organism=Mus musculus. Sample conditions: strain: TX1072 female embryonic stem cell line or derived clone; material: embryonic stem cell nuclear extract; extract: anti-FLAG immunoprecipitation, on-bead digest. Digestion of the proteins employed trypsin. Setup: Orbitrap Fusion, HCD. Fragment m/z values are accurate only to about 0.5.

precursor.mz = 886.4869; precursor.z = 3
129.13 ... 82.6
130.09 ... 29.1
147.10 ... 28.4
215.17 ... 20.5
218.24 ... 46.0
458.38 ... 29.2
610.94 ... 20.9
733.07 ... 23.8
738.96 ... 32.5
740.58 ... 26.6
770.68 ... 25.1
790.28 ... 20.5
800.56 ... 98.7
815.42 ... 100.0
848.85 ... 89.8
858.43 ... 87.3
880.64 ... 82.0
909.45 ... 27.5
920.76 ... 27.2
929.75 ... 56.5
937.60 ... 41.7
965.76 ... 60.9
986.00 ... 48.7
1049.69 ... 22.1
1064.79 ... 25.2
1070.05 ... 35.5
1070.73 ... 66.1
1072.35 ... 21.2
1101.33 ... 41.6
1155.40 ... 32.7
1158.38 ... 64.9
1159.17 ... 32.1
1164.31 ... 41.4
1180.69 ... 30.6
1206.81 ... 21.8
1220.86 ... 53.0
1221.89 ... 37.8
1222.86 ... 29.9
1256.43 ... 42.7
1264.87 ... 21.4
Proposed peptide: LTKDGNVLLHEMQIQHPTASLIAK
Confidence: 70%
Next best: LTKDGNVLLHEMQIQHPTASIIAK [25%]
Fragment matches, assuming the first:
815.42  y22(3+)
800.56  y8
848.85  y23(3+)
129.13  y1-18
880.64  parent-18(3+)
1158.38  y21(2+)
965.76  y17(2+)
929.75  b16(2+)
1220.86  b22(2+)
218.24  y2
1256.43  b23(2+)
937.60  y9
1164.31  b21(2+)
1155.40  b21-18(2+)
738.96  b20(3+)
458.38  b4
147.10  y1
909.45  y16(2+)
920.76  b16-18(2+)
740.58  b13(2+)
733.07  b20-18(3+) or b20-17(3+)
1072.35  y19(2+)
610.94  b11(2+)
215.17  b2